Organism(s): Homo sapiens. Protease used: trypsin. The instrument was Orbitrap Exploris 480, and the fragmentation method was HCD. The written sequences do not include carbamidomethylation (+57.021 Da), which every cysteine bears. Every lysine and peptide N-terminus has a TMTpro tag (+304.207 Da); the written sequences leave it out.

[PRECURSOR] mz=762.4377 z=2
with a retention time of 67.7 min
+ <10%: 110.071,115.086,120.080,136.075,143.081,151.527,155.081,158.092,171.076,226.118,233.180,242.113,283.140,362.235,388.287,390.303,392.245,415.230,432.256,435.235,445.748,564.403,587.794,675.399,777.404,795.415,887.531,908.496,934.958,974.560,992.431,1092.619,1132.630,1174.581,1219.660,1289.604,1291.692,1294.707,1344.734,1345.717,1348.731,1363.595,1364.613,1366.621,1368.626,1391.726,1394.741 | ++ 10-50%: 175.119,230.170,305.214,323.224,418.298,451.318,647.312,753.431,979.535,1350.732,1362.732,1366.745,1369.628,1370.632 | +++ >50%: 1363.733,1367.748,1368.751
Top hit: SGTSASLAISGLR
Posterior probability: 99%
Formula: C58[13C]7H115N17[15N]2O22; Monoisotopic mass: 1522.8640 Da; Backbone bonds with an ion: 8 of 12; Protein match: Immunoglobulin lambda variable 1-47 (IGLV1-47, P01700); Organism: Homo sapiens; Order not shown by the fragments: G2-T3, A5-S6, S10-L12
Ion assignments: {"y1-NH3": 158.092, "y1": 175.119, "cleaved tag": 305.214, "b1": 392.245, "y4-NH3": 415.230, "y4": 432.256, "precursor-H2O²⁺": 753.431, "b6-H2O": 777.404, "b6": 795.415, "y9": 887.531, "b7": 908.496, "y10": 974.560, "b8": 979.535, "b9": 1092.619, "y12": 1132.630}